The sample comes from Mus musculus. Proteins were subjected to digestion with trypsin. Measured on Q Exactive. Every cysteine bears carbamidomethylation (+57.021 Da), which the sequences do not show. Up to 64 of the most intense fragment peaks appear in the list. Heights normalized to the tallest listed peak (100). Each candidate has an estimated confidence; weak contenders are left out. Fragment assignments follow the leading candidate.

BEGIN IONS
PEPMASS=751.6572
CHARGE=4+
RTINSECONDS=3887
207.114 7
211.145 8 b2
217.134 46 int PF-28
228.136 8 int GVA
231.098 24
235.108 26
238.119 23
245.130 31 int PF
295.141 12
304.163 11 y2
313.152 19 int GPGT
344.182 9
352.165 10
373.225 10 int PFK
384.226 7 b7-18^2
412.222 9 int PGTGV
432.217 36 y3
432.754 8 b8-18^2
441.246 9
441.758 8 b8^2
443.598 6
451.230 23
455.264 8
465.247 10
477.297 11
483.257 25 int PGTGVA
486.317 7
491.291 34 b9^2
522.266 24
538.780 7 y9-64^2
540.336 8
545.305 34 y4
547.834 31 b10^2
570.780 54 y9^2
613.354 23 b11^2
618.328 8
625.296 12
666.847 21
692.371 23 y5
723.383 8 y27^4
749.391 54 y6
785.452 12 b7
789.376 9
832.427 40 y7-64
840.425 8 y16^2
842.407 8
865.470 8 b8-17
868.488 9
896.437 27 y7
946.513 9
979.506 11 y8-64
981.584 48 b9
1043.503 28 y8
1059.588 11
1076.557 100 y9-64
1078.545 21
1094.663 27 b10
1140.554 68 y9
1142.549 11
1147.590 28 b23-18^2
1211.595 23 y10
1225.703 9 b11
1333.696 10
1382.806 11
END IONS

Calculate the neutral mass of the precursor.
The expression (m/z − 1.00728) × 4 evaluates to 3002.600 Da.

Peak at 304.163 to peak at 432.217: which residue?
The two peaks differ by 128.054; this matches glutamine (Q), residue mass 128.059.

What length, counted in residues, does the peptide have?
Residues: 28.

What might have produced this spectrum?
1) LPFKPTTPVIMVGPGTGVAPFM(+15.99)GFIQER - 99%